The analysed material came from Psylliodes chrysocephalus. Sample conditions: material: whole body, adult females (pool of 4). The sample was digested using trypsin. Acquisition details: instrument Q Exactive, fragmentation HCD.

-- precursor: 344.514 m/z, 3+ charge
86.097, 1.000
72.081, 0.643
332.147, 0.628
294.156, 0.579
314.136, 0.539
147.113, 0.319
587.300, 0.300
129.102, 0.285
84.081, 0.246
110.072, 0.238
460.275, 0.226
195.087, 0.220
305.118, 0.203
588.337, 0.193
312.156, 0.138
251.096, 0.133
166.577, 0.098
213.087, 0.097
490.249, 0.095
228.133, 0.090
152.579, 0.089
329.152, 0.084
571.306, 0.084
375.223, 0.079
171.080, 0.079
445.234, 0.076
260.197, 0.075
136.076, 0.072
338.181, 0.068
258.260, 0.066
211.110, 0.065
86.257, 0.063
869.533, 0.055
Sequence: HGHIPDVEK - 0.99
Mods: none
Calculated monoisotopic mass: 1030.5196 Da
Intensity explained: 77%
Backbone bonds with an ion: 6 of 8
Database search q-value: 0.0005
Neutral mass: 1030.520 Da
Order not shown by the fragments: H1-G2, V7-E8
Assigned peaks:
147.113 y1
375.223 y3
490.249 y4
587.300 y5
294.156 y5++
195.087 b2
332.147 b3
166.577 b3++
445.234 b4
129.102 y1-H2O
314.136 b3-H2O
213.087 internal PD
312.156 internal PDV
72.081 V immonium
84.081 K-NH3 immonium
86.097 L/I immonium
110.072 H immonium